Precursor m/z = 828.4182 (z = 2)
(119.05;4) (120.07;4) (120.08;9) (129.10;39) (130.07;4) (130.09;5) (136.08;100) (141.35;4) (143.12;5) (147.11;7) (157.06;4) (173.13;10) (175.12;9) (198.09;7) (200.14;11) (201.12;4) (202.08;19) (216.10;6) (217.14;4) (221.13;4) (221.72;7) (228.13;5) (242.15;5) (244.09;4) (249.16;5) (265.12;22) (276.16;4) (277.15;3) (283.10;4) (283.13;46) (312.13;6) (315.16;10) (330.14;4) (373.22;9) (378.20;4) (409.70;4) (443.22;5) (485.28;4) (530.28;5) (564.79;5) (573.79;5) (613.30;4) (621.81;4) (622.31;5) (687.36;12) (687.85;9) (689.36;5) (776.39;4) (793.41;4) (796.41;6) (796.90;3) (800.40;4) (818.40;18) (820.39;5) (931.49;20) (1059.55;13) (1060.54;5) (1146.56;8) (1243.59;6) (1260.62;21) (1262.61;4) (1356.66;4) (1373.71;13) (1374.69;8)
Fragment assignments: 120.07 [y1] | 283.13 [y2] | 373.22 [b3] | 689.36 [b6] | 818.40 [b7] | 409.70 [b7++] | 931.49 [b8] | 1059.55 [b9] | 530.28 [b9++] | 1146.56 [b10] | 573.79 [b10++] | 1260.62 [b11] | 1373.71 [b12] | 687.36 [b12++] | 265.12 [y2-H2O] | 378.20 [y3-H2O] | 800.40 [b7-H2O] | 564.79 [b10-H2O++] | 1243.59 [b11-NH3] | 621.81 [b11-H2O++] | 622.31 [b11-NH3++] | 1356.66 [b12-NH3] | 198.09 [internal-TN-H2O] | 200.14 [internal-NI-CO] | 202.08 [internal-SN] | 216.10 [internal-TN] | 228.13 [internal-NI] | 242.15 [internal-IQ] | 244.09 [internal-NE] | 249.16 [internal-IY-CO] | 277.15 [internal-IY] | 312.13 [internal-QSN-H2O] | 315.16 [internal-SNI] | 330.14 [internal-QSN] | 443.22 [internal-IQSN] | 136.08 [imm(Y)]
Best hit: KLMTTNEIQSNIYT (prob. 99%)
Modifications: none; Elemental formula: C71H118N18O25S; Calculated mass: 1654.8236 Da; Matched intensity: 70%; Organism: Homo sapiens; Residues the ladder does not order: K1-M3, T4-N6

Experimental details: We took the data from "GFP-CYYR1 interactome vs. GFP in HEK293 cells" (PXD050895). The sample derives from Homo sapiens. Recorded for this sample: strain: HEK293; material: cell lysate; extract: GFP-Trap affinity pull-down. Proteins were subjected to digestion with trypsin. Precursors were fragmented using HCD; instrument: Q Exactive HF-X.